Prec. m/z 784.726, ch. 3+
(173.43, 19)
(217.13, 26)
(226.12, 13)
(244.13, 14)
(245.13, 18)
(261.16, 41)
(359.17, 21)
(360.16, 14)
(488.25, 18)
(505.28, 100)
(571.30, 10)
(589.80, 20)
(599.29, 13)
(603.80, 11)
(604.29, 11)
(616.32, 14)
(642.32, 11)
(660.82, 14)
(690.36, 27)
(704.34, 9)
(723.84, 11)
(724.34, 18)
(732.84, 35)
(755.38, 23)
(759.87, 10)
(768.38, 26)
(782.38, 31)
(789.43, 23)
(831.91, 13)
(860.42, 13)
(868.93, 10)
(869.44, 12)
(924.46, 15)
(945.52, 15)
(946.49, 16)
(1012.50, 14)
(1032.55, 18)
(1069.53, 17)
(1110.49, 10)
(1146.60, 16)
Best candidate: LGYQHK[+27.9949]WAGHNSGVVGQPFNK (0.65); else [+27.9949]-LGYQHKWAGHNSGVVGQPFNK (0.20)
The fragments leave the site open.
Organism: Fusobacterium nucleatum
Precursor neutral mass: 2351.156 Da
Annotated peaks (top candidate): 217.13: PF-CO internal; 226.12: QP internal; 244.13: y2-NH3; 245.13: PF internal; 261.16: y2; 359.17: PFN internal; 488.25: y4-NH3; 505.28: y4; 571.30: a5; 599.29: b5; 603.80: b10++; 604.29: b10++ isotope; 616.32: y5-NH3; 660.82: b11++; 690.36: y6; 704.34: b12++; 723.84: b13-H2O++; 724.34: b13-NH3++; 732.84: b13++; 755.38: b6; 782.38: b14++; 789.43: y7; 831.91: b15++; 860.42: b16++; 868.93: y16-NH3++; 869.44: y16-NH3++ isotope; 924.46: b17++; 945.52: y9; 1012.50: b8; 1032.55: y10; 1069.53: b9; 1146.60: y11

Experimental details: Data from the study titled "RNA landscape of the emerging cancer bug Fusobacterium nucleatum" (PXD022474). Organism(s): Fusobacterium nucleatum subsp. nucleatum ATCC 23726. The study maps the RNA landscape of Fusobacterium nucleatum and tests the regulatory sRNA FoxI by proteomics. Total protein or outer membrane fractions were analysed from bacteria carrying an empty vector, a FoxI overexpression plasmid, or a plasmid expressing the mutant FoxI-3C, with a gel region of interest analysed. Sample details: strain: ATCC 23726. The protease here was trypsin. Measured on Orbitrap Fusion (HCD).